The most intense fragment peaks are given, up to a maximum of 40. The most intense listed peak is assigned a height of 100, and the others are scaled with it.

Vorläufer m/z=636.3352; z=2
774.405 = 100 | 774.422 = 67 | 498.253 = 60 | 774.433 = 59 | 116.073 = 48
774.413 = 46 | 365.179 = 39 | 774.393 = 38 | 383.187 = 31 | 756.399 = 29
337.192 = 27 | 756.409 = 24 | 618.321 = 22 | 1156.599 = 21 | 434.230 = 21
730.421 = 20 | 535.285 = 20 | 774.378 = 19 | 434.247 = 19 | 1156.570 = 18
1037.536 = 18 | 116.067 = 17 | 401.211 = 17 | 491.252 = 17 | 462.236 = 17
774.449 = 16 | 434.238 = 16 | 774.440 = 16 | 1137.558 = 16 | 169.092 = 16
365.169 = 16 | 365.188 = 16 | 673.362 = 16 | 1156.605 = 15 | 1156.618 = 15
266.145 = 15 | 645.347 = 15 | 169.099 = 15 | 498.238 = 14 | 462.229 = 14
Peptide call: TPPAPAPAAPPSTP
Estimated probability: 90%
Mods: none; Molecular formula: C58H90N14O18; Monoisotopic mass: 1270.6558 Da; Mass error: +0.1 ppm; Intensity explained: 33%; Cleavages seen: 4 of 13; Protein: Reticulon-4 (RTN4, Q9NQC3); Position in protein: 160-173; Precursor neutral mass: 1270.656 Da; Order taken from the database: T1-A6, P7-A9, P11-T13
Labelled peaks: y_1+ = 116.073; int. PPA = 266.145; int. PAPA = 337.192; y_4-H2O+ = 383.187; y_4+ = 401.211; int. PPAPA = 434.238; y_5+ = 498.253; b_6+ = 535.285; b_9-H2O+ = 756.399; b_9+ = 774.413; b_12-H2O+ = 1037.536; b_13+ = 1156.599

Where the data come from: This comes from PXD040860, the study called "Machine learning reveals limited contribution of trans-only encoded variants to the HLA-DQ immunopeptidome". The sample was sourced from Homo sapiens. Conditions of this sample: run type: fraction series; strain: IHW09043; material: HLA-homozygous B lymphoblastoid cells; medium: RPMI with 15% fetal bovine serum and sodium pyruvate; extract: HLA-DQ-bound peptides (SPVL3 antibody affinity eluate); fraction: RP-HPLC fraction 17. The peptides were analyzed without enzymatic digestion. Note that the instrument was TripleTOF 5600.